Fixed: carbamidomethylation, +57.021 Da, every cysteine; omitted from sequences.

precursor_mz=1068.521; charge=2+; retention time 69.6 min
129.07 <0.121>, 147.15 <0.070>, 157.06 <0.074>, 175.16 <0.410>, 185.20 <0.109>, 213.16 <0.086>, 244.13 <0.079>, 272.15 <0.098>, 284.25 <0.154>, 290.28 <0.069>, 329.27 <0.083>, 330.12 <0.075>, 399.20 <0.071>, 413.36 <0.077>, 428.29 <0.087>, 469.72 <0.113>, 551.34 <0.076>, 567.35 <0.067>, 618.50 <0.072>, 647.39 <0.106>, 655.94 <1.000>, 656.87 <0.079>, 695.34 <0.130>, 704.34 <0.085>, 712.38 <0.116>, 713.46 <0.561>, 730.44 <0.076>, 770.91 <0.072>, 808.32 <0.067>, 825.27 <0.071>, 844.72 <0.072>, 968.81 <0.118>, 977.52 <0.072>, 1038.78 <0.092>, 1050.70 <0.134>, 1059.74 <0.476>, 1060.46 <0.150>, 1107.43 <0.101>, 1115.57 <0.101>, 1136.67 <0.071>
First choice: LSTFFDDGSVELLHERDR, probability 0.99
Modifications: none
Elemental formula: C93H142N26O32
Calculated monoisotopic mass: 2135.0283 Da
Intensity explained: 66%
Neutral mass: 2135.027 Da
Annotation: y1-H2O (157.06), y1 (175.16), y2-H2O (272.15), b3-H2O (284.25), y2 (290.28), y3-H2O (428.29), y10-H2O++ (618.50), y11++ (655.94), y5-NH3 (695.34), y12-H2O++ (704.34), y5 (712.38), y12++ (713.46), y13++ (770.91), y6 (825.27), y14++ (844.72), y16++ (968.81), prec-H2O++ (1059.74), prec-NH3++ (1060.46)

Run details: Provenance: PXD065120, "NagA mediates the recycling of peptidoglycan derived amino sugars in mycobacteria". Sample organism: Mycolicibacterium smegmatis. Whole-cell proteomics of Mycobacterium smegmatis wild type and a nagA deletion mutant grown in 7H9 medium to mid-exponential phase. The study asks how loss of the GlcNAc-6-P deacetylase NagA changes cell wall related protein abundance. Recorded for this sample: material: whole cells; medium: Middlebrook 7H9; time: mid-exponential phase (OD600 0.8); genotype: nagA deletion mutant. Digest: trypsin. Instrument for these spectra: Orbitrap Fusion. Fragment tolerance: 0.5 m/z.